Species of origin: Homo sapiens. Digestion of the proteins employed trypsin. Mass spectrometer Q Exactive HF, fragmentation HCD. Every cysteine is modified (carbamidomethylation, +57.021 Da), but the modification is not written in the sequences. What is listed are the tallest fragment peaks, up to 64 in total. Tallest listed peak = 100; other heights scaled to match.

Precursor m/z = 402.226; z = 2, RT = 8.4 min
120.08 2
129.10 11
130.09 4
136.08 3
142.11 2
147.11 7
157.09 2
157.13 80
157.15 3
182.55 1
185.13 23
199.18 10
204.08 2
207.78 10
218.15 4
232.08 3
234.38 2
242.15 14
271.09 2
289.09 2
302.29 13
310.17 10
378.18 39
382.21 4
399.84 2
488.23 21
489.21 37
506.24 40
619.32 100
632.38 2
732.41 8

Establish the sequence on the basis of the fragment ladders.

The precursor ion at m/z 402.226 carries charge 2+, so its neutral mass is 802.437 Da.

With water plus a proton (19.018) as the starting point, the y ladder from the C-terminus reads:
y1 147.11: +128.09 = K
y2 218.15: +71.04 = A
y3 378.18: +160.03 = C(+57.02)
y4 506.24: +128.06 = Q
y5 619.32: +113.08 = L/I
y6 732.41: +113.09 = L/I
Going from the last y ion to the whole peptide (MH+): 71.03 = A

matched_peptide = ALIQCAK; calculated_mass = 802.437 Da. Telling L from I takes more than these masses.

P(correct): 0.99
Annotated peaks: 129.10 y1-H2O; 130.09 y1-NH3; 147.11 y1; 157.13 a2; 185.13 b2; 204.08 internal CA-CO; 218.15 y2; 232.08 internal CA; 242.15 internal IQ; 310.17 y5++; 378.18 y3; 488.23 y4-H2O; 489.21 y4-NH3; 506.24 y4; 619.32 y5; 732.41 y6